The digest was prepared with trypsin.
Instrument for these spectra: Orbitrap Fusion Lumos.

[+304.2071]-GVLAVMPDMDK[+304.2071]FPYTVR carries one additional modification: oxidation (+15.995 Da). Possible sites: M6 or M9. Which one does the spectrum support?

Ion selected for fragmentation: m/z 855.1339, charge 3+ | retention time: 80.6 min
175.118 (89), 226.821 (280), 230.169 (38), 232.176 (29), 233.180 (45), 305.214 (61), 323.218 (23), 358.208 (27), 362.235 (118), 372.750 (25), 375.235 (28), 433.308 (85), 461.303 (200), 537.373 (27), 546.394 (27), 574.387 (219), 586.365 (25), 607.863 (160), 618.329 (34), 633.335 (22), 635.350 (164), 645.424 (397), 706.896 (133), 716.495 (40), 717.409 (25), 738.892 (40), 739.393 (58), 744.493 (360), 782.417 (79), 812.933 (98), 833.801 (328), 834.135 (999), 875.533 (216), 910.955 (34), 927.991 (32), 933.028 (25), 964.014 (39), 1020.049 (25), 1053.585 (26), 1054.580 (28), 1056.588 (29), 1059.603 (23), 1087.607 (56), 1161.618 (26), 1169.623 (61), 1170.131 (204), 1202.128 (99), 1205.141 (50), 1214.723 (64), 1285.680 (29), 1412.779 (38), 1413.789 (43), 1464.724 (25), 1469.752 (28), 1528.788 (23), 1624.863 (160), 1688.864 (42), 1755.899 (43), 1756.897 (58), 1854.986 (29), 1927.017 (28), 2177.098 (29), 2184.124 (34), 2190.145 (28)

The modification resides on M9; written in full, [+304.2071]-GVLAVMPDM[+15.9949]DK[+304.2071]FPYTVR. The site that agrees with b6 at 875.533, b8 at 1087.607 and y11 at 1688.864 is M9 and not M6.

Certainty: confident
Identified fragments:
y1: 175.118
y3: 375.235
y5: 635.350
y6: 782.417
y7: 1214.723
y7²⁺: 607.863
y9²⁺: 738.892
y11: 1688.864
b1: 362.235
b2: 461.303
b3: 574.387
b4: 645.424
b5: 744.493
b6: 875.533
b8: 1087.607
y3-NH3: 358.208
y5-NH3: 618.329
y9-CH4SO: 1412.779
y9-CH4SO²⁺: 706.896
y11-CH4SO: 1624.863
y12-CH4SO: 1755.899
b10-CH4SO: 1285.680
a2: 433.308
a3: 546.394
a5: 716.495
precursor-CH4SO³⁺: 833.801
intact tag: 305.214
y9²⁺ M+1: 739.393
y9-CH4SO M+1: 1413.789
y12-CH4SO M+1: 1756.897